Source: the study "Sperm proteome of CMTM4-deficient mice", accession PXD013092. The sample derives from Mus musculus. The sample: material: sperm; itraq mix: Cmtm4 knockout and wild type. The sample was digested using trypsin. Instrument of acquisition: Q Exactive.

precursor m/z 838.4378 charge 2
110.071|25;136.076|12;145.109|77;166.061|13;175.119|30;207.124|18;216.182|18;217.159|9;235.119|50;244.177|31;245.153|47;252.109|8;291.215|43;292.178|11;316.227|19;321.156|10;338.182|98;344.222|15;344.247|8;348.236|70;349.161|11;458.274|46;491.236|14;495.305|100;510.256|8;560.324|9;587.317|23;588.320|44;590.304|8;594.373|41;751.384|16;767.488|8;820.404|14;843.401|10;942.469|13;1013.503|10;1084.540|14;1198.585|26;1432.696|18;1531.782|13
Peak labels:
y_1 175.119
y_2 338.182
y_6 843.401
y_7 942.469
y_8 1013.503
y_9 1084.540
y_10 1198.585
y_12 1432.696
b_1 244.177
b_12(2+) 751.384
y_2-NH3 321.156
a_1 216.182
int(PHN) 349.161
int(PHNAA) 491.236
int(PHNAAV) 590.304
H immonium 110.071
Y immonium 136.076
cleaved tag 145.109
Assignment: (itraq4)-VPHNAAVQVYDYR (99%)
Modifications: an iTRAQ 4-plex tag on the N-terminus
Formula: C73[13C]3H114N21[15N]O21
Matched intensity: 42%
Backbone bonds with an ion: 8 of 12
Organism: Mus musculus
Observed mass: 1674.861 Da